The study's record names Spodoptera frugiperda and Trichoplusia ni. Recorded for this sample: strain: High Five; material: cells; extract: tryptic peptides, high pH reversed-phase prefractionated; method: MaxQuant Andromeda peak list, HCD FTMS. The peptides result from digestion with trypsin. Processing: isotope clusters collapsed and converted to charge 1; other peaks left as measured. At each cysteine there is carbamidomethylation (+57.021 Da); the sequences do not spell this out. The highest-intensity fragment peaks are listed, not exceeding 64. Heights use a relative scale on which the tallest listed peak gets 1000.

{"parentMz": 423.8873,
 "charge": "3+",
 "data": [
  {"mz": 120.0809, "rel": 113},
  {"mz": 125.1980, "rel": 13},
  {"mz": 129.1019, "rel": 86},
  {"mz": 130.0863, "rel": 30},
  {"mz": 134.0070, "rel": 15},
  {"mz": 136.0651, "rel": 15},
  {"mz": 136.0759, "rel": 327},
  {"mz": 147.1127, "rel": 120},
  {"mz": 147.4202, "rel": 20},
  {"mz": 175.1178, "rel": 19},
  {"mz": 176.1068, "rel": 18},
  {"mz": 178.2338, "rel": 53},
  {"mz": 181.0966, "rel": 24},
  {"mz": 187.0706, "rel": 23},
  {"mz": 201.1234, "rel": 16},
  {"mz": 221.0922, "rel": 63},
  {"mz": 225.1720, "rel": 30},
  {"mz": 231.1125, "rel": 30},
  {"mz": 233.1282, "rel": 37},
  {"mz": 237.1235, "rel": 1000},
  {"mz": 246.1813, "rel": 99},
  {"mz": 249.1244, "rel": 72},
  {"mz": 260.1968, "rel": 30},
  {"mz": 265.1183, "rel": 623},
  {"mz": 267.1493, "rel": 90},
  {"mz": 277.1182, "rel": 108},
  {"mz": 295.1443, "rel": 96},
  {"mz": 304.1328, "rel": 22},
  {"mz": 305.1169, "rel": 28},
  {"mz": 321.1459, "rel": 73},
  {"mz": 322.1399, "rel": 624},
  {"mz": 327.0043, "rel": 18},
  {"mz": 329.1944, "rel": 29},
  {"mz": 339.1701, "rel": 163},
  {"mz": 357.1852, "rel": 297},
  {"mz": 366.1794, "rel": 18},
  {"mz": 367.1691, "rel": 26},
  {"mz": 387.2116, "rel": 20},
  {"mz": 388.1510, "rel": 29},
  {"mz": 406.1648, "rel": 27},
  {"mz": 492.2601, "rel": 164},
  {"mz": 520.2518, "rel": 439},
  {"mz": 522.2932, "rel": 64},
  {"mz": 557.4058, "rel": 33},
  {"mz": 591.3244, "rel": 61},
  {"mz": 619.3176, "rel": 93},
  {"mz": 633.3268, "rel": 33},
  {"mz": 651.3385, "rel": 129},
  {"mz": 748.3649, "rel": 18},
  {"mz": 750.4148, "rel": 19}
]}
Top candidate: RAEYVEFEVK - confident, 99%
PTMs: none; Precursor mass error: -0.0 ppm; Residues the ladder does not order: R1-E3, F7-E8
Interpreted peaks: F immonium at 120.08, y1-H2O at 129.10, y1-NH3 at 130.09, Y immonium at 136.08, y1 at 147.11, y2 at 246.18, a3 at 329.19, b3 at 357.19, a4 at 492.26, b4 at 520.25, y4 at 522.29, a5 at 591.32, b5 at 619.32, y5-H2O at 633.33, y5 at 651.34, b6 at 748.36, y6 at 750.41